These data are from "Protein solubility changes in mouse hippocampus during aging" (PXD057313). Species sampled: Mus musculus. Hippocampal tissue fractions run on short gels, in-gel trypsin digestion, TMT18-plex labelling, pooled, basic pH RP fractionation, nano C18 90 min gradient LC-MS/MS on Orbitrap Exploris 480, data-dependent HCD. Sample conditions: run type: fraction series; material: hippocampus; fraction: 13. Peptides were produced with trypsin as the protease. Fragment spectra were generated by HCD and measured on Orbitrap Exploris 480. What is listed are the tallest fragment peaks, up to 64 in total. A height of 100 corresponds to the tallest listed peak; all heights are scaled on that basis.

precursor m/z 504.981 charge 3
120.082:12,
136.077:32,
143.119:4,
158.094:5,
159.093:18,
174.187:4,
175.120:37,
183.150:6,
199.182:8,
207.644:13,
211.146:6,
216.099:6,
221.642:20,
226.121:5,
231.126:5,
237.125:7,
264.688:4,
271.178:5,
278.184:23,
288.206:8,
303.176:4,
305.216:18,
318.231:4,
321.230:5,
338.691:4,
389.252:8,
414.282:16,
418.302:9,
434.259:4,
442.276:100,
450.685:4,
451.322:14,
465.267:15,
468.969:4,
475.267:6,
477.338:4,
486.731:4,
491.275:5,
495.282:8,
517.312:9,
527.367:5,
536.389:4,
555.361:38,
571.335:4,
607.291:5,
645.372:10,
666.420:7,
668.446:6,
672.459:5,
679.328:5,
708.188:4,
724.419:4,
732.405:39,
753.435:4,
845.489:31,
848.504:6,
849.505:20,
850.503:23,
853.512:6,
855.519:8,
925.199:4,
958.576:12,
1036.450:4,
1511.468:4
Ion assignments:
y1 175.120
y2 288.206
y3 389.252
y4 517.312
y5 645.372
y6 732.405
y7 845.489
y8 958.576
b1 442.276
b1(2+) 221.642
b2 555.361
b2(2+) 278.184
b3 668.446
y1-17 158.094
y2-17 271.178
a1 414.282
a2 527.367
int. SQ 216.099
tag ion 305.216
Rank 1: [TMTpro]-HLLISQQTLR
Confidence: very strong
Share of listed intensity explained: 54%; Bond coverage: 9 of 9; Organism: Mus musculus; Order taken from the database: none